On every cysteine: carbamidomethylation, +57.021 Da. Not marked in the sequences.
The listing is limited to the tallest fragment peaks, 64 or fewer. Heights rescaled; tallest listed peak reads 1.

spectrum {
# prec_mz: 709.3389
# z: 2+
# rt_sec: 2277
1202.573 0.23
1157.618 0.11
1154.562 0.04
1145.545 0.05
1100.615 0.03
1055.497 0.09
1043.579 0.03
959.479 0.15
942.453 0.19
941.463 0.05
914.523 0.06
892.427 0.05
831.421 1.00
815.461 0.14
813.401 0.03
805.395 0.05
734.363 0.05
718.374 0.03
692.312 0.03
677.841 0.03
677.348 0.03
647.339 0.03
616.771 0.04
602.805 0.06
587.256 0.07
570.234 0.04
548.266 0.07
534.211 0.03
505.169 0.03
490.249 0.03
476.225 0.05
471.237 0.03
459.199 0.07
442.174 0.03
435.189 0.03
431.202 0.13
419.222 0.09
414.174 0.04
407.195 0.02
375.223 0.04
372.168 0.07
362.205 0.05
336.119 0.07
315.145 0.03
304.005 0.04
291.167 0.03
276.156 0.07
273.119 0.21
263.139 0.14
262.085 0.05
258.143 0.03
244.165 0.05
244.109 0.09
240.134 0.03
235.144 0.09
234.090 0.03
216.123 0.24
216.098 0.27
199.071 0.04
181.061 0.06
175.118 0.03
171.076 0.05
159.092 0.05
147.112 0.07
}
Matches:
#1 SQGWQPSVEGAGSK | 99%
Molecular formula: C60H92N18O22
Calculated monoisotopic mass: 1416.6634 Da
Bond coverage: 11 of 13
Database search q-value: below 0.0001
Protein: Supervillin (SVIL, O46385)
Organism: Bos taurus
Order taken from the database: S1-Q2, G12-S13
Annotation: 147.112 y1 | 159.092 immonium W | 199.071 b2-17 | 216.098 b2 | 244.109 GW internal | 273.119 b3 | 291.167 y3 | 315.145 WQ internal | 362.205 y4 | 372.168 QGW internal | 419.222 y5 | 431.202 a4 | 442.174 b4-17 | 459.199 b4 | 471.237 y10-18^2+ | 548.266 y6 | 570.234 b5-17 | 587.256 b5 | 647.339 y7 | 734.363 y8 | 813.401 y9-18 | 831.421 y9 | 941.463 y10-18 | 942.453 y10-17 | 959.479 y10 | 1145.545 y11 | 1202.573 y12
Looks chimeric with: CTGGEVGATSALAPK/2 at m/z 709.85, with 244.165 y2 | 262.085 b2 | 505.169 b5 | 815.461 y9 | 914.523 y10 | 1157.618 y13

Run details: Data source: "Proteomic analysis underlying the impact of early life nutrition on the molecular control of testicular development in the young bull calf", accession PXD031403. Organism of origin: Bos taurus. Sample details: material: testes parenchyma. Protein digestion was performed with trypsin. Instrument: Q Exactive; fragmentation: HCD.